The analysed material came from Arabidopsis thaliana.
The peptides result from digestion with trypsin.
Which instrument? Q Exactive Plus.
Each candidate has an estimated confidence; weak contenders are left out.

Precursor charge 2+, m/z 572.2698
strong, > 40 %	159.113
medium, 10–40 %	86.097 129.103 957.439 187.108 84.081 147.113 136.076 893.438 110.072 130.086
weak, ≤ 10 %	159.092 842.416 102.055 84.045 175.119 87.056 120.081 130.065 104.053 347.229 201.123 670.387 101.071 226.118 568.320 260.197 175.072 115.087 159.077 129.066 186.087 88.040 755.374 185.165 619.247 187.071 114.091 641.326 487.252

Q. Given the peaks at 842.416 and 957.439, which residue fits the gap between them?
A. A difference of 115.023 is observed; it matches aspartate (D), residue mass 115.027.

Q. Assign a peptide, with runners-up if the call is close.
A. SVDSNFM[+15.9949]SIK
Match probability: 99%
Other possibilities: none in contention

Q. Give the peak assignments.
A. 84.081 is Imm-K-NH3 | 86.097 is Imm-L/I | 87.056 is Imm-N | 88.040 is Imm-D | 104.053 is Imm-M | 120.081 is Imm-F | 129.103 is y1-H2O | 130.086 is y1-NH3 | 147.113 is y1 | 159.113 is a2 | 187.108 is b2 | 201.123 is internal SI | 260.197 is y2 | 347.229 is y3 | 755.374 is y6 | 842.416 is y7 | 893.438 is y8-CH4SO | 957.439 is y8

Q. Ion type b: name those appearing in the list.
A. b2.